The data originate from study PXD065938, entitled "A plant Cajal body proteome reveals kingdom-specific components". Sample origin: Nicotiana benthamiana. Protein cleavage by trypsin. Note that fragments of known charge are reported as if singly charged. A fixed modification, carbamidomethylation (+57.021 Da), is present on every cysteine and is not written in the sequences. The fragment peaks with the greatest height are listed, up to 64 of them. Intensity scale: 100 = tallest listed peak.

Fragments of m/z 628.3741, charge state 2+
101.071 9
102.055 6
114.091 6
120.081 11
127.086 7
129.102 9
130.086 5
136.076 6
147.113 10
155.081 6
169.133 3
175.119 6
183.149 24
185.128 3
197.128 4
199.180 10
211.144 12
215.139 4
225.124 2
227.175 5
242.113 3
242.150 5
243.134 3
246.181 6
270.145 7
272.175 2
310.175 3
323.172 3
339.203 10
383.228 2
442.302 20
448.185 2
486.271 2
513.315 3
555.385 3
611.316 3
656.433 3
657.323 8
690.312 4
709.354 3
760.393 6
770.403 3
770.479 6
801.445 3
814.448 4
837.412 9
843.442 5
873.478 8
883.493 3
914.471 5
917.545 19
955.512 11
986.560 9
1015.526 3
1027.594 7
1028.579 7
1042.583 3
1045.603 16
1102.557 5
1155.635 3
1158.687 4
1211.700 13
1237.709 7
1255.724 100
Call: PLQFNTLPVVK
Reliability: high
Matched intensity: 37%; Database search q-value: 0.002; Precursor neutral mass: 1254.734 Da; Residues whose order the peaks leave open: P8-V9
Identified fragments: 101.071: Q immonium, 120.081: F immonium, 129.102: y1-H2O, 130.086: y1-NH3, 147.113: y1, 183.149: a2, 211.144: b2, 246.181: y2, 339.203: b3, 442.302: y4, 486.271: b4, 555.385: y5, 656.433: y6, 770.479: y7, 814.448: b7, 917.545: y8, 1027.594: y9-H2O, 1028.579: y9-NH3, 1045.603: y9, 1158.687: y10